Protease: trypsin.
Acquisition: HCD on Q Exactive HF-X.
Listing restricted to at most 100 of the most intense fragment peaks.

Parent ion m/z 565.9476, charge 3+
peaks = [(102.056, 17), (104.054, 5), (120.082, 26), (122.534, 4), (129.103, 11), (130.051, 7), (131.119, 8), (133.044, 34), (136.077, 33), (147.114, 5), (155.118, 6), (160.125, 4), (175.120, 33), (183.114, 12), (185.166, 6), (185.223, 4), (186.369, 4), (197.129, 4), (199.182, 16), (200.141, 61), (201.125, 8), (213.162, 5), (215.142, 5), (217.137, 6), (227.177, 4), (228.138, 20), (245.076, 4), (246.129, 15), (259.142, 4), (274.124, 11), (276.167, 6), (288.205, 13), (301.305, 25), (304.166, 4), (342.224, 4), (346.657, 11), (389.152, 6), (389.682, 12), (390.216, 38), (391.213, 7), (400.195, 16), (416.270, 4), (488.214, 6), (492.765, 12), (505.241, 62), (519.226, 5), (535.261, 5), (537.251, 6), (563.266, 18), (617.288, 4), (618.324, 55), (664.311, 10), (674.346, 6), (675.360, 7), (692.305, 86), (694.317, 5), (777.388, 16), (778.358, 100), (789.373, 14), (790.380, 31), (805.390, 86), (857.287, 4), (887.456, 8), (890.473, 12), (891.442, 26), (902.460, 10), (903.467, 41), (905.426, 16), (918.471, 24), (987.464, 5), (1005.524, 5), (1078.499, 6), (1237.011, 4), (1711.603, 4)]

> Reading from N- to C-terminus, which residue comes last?
Arginine, written R.

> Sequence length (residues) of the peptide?
It contains 13 residues.

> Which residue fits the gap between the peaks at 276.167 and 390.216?
The gap amounts to 114.049; the matching residue is asparagine (N) at residue mass 114.043.

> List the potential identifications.
RDQYELLC(+57.02)LDNTR
Conf.: 99%

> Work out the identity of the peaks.
ion	m/z
E immonium	102.056
C(cam) immonium	133.044
Y immonium	136.077
y1	175.120
int(LL-28)	199.182
int(LL)	227.177
int(LC(+57.02)-28)	246.129
y2-17	259.142
int(LC(+57.02))	274.124
y2	276.167
b5^2+	346.657
int(C(+57.02)LD)	389.152
y6^2+	389.682
y3	390.216
b3	400.195
y4-17	488.214
y4	505.241
b4	563.266
y5	618.324
a5	664.311
b5	692.305
y6	778.358
b6	805.390
y7	891.442
b7	918.471
b8	1078.499

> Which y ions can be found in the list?
y1, y2, y3, y4, y5, y6 and y7.